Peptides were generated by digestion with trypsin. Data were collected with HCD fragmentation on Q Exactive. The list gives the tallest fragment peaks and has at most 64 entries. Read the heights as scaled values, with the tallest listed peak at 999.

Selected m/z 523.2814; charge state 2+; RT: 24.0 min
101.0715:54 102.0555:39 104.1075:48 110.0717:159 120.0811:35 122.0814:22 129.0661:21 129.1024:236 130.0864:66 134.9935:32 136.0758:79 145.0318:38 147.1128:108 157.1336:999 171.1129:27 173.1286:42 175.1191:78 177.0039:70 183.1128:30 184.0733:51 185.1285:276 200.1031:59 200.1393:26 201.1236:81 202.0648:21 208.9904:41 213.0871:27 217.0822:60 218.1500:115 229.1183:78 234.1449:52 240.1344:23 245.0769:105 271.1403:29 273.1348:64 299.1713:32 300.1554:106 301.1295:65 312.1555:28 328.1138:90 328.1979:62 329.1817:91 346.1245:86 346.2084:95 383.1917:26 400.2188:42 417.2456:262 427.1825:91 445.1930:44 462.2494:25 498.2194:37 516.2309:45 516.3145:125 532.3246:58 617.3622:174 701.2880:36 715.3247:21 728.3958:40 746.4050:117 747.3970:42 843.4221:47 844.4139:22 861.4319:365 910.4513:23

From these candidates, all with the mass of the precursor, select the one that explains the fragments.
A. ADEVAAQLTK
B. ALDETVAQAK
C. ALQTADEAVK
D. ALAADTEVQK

Answer: B, ALDETVAQAK. The b and y ions that match come to 1 for A, 10 for B, 3 for C and 3 for D.

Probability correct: 99%
Labelled peaks: Q immonium = 101.0715; E immonium = 102.0555; y1-18 = 129.1024; y1-17 = 130.0864; y1 = 147.1128; a2 = 157.1336; internal VA = 171.1129; b2 = 185.1285; internal AQ = 200.1031; y2-18 = 200.1393; y2-17 = 201.1236; internal DE-28 = 217.0822; y2 = 218.1500; internal LD = 229.1183; internal DE = 245.0769; internal AQA = 271.1403; internal VAQ = 299.1713; b3 = 300.1554; internal DET-18 = 328.1138; y3-18 = 328.1979; y3-17 = 329.1817; internal DET = 346.1245; y3 = 346.2084; y4-17 = 400.2188; y4 = 417.2456; internal DETV = 445.1930; y5 = 516.3145; y6 = 617.3622; y7-18 = 728.3958; y7 = 746.4050; y8-18 = 843.4221; y8 = 861.4319